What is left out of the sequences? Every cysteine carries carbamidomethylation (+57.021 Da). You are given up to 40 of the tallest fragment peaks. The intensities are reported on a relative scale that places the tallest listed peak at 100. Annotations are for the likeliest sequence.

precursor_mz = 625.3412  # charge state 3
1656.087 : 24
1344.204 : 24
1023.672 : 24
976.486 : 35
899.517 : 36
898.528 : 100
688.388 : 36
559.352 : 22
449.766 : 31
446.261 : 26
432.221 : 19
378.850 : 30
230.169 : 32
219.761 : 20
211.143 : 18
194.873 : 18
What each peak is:
898.528	y_8
688.388	y_6
976.486	b_8
449.766	y_8^2
446.261	y_4
559.352	y_5
211.143	int PI
Rank 1: KHSEFISFPIELAVEK
Est. probability: 0.90
Modified residues: none; Error: +1.7 ppm; Bond coverage: 4 of 15; Organism: Toxoplasma gondii; Measured neutral mass: 1873.002 Da

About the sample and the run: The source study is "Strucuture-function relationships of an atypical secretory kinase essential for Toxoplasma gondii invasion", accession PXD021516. Organism(s): Toxoplasma gondii GT1. The digesting enzyme was trypsin. Spectra were acquired on Q Exactive Plus.